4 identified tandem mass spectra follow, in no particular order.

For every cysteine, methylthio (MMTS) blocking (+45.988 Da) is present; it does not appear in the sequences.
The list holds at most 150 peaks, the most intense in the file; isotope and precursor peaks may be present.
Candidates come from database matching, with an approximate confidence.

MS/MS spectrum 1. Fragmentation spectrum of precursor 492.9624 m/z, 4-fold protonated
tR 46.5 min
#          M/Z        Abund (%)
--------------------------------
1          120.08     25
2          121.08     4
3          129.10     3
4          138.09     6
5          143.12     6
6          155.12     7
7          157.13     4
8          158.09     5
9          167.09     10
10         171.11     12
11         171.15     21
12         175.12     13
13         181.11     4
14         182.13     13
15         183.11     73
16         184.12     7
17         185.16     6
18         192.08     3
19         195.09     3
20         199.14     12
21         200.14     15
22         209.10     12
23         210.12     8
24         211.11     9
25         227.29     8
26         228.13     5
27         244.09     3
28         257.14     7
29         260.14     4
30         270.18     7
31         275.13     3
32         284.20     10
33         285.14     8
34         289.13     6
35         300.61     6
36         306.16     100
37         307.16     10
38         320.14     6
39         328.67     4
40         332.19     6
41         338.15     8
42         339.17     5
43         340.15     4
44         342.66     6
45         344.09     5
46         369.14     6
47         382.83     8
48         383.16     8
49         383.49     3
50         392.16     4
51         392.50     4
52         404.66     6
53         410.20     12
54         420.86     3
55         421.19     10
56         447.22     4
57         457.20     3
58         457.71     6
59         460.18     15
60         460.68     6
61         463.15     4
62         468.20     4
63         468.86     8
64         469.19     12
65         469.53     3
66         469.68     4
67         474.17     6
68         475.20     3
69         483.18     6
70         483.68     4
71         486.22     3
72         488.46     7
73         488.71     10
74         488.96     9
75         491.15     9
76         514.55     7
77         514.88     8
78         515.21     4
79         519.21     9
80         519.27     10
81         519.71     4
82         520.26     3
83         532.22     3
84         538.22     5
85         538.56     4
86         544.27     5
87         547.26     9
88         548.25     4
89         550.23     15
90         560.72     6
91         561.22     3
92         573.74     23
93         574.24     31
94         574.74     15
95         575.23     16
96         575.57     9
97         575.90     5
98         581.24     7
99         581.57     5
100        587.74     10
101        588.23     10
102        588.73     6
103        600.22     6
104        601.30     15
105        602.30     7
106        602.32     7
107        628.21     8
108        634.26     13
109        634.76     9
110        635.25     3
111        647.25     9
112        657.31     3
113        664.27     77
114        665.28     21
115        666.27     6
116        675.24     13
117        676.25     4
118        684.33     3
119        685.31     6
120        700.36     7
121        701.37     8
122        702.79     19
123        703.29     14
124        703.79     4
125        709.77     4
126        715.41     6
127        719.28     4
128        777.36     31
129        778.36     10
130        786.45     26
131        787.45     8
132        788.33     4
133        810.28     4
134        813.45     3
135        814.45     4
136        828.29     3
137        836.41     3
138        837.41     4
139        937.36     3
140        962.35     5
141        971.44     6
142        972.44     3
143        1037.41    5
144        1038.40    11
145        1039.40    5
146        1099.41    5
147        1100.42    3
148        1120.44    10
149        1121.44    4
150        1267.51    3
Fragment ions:
120.08,imm(F)
121.08,imm(F) iso1
158.09,y1-NH3
167.09,internal-GH-CO
175.12,y1
181.11,internal-AH-CO
195.09,internal-GH
200.14,a2
209.10,internal-AH
210.12,b2-H2O
211.11,b2-NH3
228.13,b2
244.09,internal-NE
257.14,internal-HF-CO
275.13,internal-HH
285.14,internal-HF
289.13,y2-NH3
306.16,y2
307.16,y2 iso1
320.14,internal-EAH-H2O
338.15,internal-EAH
339.17,b3-H2O
340.15,b3-NH3
342.66,b6-H2O 2+
344.09,internal-CGH
410.20,b4-H2O
421.19,y3
457.71,y7 2+
468.86,y11 3+
475.20,internal-EAHH
486.22,y8 2+
488.46,prec-H2O 4+
488.71,prec-NH3 4+
488.96,prec-NH3 4+ iso1
491.15,internal-HFCG
514.55,y12 3+
514.88,y12 3+ iso1
515.21,y12 3+ iso2
519.21,b9-H2O 2+
532.22,y4-H2O
538.22,y13 3+
538.56,y13 3+ iso1
547.26,b5-H2O
548.25,b5-NH3
550.23,y4
560.72,y9 2+
561.22,y9 2+ iso1
581.24,y14 3+
581.57,y14 3+ iso1
587.74,b10-H2O 2+
588.23,b10-NH3 2+
588.73,b10-NH3 2+ iso1
634.26,y10 2+
634.76,y10 2+ iso1
635.25,y10 2+ iso2
647.25,y5-NH3
664.27,y5
665.28,y5 iso1
684.33,b6-H2O
685.31,b6-NH3
702.79,y11 2+
703.29,y11 2+ iso1
703.79,y11 2+ iso2
777.36,y6
778.36,y6 iso1
971.44,y8
972.44,y8 iso1
1037.41,b9-H2O
1038.40,b9-NH3
1039.40,b9-NH3 iso1
1120.44,y9
1121.44,y9 iso1
1267.51,y10
Best hit: QVEAHHFCGHINEDMR [very high, 99%]

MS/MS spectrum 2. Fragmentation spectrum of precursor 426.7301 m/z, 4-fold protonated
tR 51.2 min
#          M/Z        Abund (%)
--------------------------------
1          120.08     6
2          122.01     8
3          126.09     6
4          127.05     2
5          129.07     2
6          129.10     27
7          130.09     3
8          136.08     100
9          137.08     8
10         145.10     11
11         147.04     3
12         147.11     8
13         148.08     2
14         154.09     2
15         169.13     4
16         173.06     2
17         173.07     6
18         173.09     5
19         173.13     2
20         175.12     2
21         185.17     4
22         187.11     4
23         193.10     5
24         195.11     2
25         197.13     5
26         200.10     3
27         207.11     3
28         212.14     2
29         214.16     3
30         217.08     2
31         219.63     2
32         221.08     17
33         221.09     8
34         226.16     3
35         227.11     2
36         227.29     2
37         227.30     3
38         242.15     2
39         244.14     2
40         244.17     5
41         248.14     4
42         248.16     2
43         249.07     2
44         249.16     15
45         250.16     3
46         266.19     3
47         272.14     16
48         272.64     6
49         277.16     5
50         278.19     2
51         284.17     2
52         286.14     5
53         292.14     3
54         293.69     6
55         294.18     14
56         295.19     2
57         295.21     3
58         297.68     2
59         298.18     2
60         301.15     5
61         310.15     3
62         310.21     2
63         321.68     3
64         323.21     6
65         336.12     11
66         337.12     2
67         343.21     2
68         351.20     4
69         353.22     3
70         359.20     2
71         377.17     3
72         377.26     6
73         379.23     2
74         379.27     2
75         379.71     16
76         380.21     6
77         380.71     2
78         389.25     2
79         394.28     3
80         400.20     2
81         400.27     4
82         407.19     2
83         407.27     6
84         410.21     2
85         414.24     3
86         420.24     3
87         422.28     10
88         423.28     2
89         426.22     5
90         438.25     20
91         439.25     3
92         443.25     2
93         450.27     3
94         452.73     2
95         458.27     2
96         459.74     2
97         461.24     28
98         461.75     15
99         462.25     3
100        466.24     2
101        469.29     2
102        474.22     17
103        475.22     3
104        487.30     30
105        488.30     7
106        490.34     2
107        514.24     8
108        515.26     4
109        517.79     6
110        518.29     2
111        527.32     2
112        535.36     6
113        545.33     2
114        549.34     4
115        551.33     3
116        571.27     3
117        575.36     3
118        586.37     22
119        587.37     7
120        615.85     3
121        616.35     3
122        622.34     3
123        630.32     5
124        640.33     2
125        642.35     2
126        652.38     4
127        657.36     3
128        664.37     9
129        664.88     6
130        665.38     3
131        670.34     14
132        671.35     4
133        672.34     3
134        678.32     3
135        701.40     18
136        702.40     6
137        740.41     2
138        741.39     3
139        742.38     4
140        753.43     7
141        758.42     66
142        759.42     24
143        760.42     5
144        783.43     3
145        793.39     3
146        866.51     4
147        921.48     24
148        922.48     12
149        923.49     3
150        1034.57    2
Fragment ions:
122.01,a1
129.10,y1-H2O
130.09,y1-NH3
136.08,imm(Y)
137.08,imm(Y) iso1
147.11,y1
169.13,internal-PV-CO
173.06,internal-GD
187.11,internal-VS
193.10,internal-YG-CO
195.11,internal-PP
197.13,internal-PV
221.08,a2
221.09,internal-YG
226.16,y2-H2O
244.14,internal-SR
244.17,y2
249.07,b2
249.16,internal-IY-CO
250.16,internal-IY-CO iso1
277.16,internal-IY
286.14,b5 2+
293.69,y5 2+
294.18,internal-PPV
295.19,internal-PPV iso1
310.21,internal-PVI
323.21,internal-KPP
336.12,internal-YGD
337.12,internal-YGD iso1
343.21,internal-VSR
351.20,y6 2+
377.17,b3
379.71,y7 2+
380.21,y7 2+ iso1
380.71,y7 2+ iso2
400.27,y3
407.27,internal-PPVI
422.28,internal-VKPP
423.28,internal-VKPP iso1
443.25,y12 3+
452.73,y8-NH3 2+
461.24,y8 2+
461.75,y8 2+ iso1
462.25,y8 2+ iso2
469.29,y4-H2O
474.22,b4
475.22,b4 iso1
487.30,y4
488.30,y4 iso1
517.79,y9 2+
518.29,y9 2+ iso1
571.27,b5
586.37,y5
587.37,y5 iso1
615.85,y11 2+
616.35,y11 2+ iso1
642.35,a6
664.37,y12 2+
664.88,y12 2+ iso1
665.38,y12 2+ iso2
670.34,b6
671.35,b6 iso1
701.40,y6
702.40,y6 iso1
740.41,y7-H2O
741.39,y7-NH3
758.42,y7
759.42,y7 iso1
760.42,y7 iso2
783.43,b7
921.48,y8
922.48,y8 iso1
923.49,y8 iso2
1034.57,y9
Best hit: CVKPPVIYGDVSRPK [very high, 99%]

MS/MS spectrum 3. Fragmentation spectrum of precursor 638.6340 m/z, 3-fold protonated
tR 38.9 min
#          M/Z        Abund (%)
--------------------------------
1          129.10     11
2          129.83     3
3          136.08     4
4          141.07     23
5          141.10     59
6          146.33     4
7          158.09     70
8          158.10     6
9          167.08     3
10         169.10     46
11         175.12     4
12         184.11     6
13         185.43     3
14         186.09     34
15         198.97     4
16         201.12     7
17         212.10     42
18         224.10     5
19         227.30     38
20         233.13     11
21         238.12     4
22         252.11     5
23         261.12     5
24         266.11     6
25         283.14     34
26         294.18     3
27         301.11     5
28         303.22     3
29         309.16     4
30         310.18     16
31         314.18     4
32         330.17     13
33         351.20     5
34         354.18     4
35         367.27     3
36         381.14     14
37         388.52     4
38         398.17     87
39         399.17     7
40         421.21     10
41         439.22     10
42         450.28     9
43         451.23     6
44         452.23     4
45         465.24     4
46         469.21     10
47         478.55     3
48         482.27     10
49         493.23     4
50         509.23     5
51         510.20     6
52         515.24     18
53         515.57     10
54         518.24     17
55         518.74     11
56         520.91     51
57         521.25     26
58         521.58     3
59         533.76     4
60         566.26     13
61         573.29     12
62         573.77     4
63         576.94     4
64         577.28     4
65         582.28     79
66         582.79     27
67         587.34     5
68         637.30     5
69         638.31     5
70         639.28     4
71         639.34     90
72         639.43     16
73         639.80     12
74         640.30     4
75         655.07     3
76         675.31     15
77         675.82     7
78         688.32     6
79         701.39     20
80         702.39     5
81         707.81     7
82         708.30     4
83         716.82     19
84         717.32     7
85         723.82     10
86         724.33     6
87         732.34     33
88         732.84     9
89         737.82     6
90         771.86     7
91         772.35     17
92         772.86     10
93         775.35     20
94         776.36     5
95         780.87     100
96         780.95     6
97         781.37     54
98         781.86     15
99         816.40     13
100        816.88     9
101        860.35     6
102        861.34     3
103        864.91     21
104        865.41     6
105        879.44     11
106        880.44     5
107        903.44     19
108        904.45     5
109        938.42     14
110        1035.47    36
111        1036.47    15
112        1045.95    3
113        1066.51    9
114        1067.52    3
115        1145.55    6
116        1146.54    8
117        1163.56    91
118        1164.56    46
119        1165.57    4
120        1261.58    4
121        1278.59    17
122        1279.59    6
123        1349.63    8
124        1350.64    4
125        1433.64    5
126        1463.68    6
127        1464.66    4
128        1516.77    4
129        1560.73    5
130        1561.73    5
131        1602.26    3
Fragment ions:
129.10,y1-H2O
136.08,imm(Y)
141.10,internal-AP-CO
158.09,a2
169.10,internal-AP
184.11,internal-PN-CO
186.09,b2
212.10,internal-PN
233.13,internal-PY-CO
252.11,internal-NH
261.12,internal-PY
266.11,b3-NH3
283.14,b3
294.18,y4 2+
301.11,internal-NAD
303.22,y2
351.20,y5 2+
354.18,b4
398.17,internal-PNAD
399.17,internal-PNAD iso1
450.28,y3
451.23,b5
452.23,y7 2+
533.76,y8 2+
566.26,internal-PAPNAD
573.77,y9-NH3 2+
582.28,y9 2+
582.79,y9 2+ iso1
587.34,y4
675.31,y11 2+
675.82,y11 2+ iso1
701.39,y5
702.39,y5 iso1
723.82,y12-NH3 2+
724.33,y12-NH3 2+ iso1
732.34,y12 2+
732.84,y12 2+ iso1
771.86,y13-H2O 2+
772.35,y13-NH3 2+
772.86,y13-NH3 2+ iso1
780.87,y13 2+
781.37,y13 2+ iso1
781.86,y13 2+ iso2
864.91,y15 2+
865.41,y15 2+ iso1
903.44,y7
904.45,y7 iso1
1066.51,y8
1067.52,y8 iso1
1145.55,y9-H2O
1146.54,y9-NH3
1163.56,y9
1164.56,y9 iso1
1165.57,y9 iso2
1278.59,y10
1279.59,y10 iso1
1349.63,y11
1350.64,y11 iso1
1463.68,y12
1560.73,y13
1561.73,y13 iso1
Best hit: NAPAPNADPYSDNHFRK [very high, 99%]

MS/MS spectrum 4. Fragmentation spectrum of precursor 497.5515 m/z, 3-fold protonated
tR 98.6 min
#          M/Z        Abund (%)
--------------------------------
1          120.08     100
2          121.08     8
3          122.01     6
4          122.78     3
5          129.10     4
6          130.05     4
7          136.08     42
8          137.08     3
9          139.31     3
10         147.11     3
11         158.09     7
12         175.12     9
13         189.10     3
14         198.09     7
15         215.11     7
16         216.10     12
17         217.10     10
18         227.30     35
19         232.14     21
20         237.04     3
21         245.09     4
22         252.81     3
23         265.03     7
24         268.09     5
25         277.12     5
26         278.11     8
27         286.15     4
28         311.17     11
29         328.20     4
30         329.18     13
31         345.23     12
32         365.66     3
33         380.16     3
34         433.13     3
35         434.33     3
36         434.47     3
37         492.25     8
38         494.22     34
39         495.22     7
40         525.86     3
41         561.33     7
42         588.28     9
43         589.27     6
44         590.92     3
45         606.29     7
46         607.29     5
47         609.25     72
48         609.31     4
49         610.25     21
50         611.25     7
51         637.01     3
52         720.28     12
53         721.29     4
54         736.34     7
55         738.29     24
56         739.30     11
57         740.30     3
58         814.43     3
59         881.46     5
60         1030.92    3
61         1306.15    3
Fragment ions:
120.08,imm(F)
121.08,imm(F) iso1
136.08,imm(Y)
137.08,imm(Y) iso1
158.09,y1-NH3
175.12,y1
198.09,b2-H2O
215.11,y2-NH3
216.10,b2
232.14,y2
237.04,internal-DC-CO
265.03,internal-DC
277.12,internal-FE
278.11,internal-YN
311.17,b3-H2O
328.20,y3-NH3
329.18,b3
345.23,y3
492.25,b4
494.22,y4
495.22,y4 iso1
588.28,b5-H2O
589.27,b5-NH3
606.29,b5
607.29,b5 iso1
609.25,y5
610.25,y5 iso1
720.28,y6-H2O
721.29,y6-H2O iso1
736.34,b6-NH3
738.29,y6
739.30,y6 iso1
740.30,y6 iso2
Best hit: QSLYNFEDCLGR [very high, 99%]

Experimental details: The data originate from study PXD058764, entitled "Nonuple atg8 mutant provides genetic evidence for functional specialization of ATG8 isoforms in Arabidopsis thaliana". The sample was prepared from Arabidopsis thaliana. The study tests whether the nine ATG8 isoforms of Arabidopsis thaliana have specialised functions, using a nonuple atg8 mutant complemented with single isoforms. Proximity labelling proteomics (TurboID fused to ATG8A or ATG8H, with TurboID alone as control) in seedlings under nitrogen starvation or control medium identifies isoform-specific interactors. Experimental condition: strain: Col-0; material: seedlings, 7-day-old; extract: streptavidin pull-down of biotinylated proteins, on-bead trypsin digest. The sample was digested using trypsin. Which instrument and fragmentation? Orbitrap Exploris 480 and HCD.